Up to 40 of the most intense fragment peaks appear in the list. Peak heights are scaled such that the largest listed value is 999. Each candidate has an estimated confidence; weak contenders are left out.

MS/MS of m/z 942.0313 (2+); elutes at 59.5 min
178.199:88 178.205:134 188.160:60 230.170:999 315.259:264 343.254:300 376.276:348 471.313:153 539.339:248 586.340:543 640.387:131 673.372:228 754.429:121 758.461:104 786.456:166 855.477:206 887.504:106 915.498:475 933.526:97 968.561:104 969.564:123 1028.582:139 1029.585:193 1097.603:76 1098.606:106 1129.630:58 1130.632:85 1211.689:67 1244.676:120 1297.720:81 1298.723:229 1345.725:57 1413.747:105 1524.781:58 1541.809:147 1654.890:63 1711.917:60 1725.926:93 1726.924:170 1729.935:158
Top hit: [+229.1629]-IQDSLEITNTYK[+229.1629] [near certain, 99%]
Chemical formula: C78[13C]8H141N17[15N]2O27
Error: +1.4 ppm
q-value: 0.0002
Taxon: Mus musculus
Neutral mass: 1882.048 Da
Order taken from the database: none
Assignments:
178.199 88 ?
178.205 134 ?
188.160 60 ?
230.170 999 tag ion
315.259 264 a1
343.254 300 b1
376.276 348 y1
471.313 153 b2
539.339 248 y2
586.340 543 b3
640.387 131 y3
673.372 228 b4
754.429 121 y4
758.461 104 a5
786.456 166 b5
855.477 206 y5
887.504 106 a6
915.498 475 b6
933.526 97 ?
968.561 104 y6
969.564 123 y6 isotope
1028.582 139 b7
1029.585 193 ?
1097.603 76 y7
1098.606 106 ?
1129.630 58 b8
1130.632 85 ?
1211.689 67 ?
1244.676 120 ?
1297.720 81 y9
1298.723 229 ?
1345.725 57 ?
1413.747 105 ?
1524.781 58 ?
1541.809 147 ?
1654.890 63 ?
1711.917 60 ?
1725.926 93 ?
1726.924 170 ?
1729.935 158 ?

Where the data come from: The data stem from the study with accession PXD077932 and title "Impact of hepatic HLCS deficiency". This one is from Mus musculus. Proteolysis: trypsin. The instrument in this experiment was Orbitrap Fusion Lumos; ions were fragmented by HCD.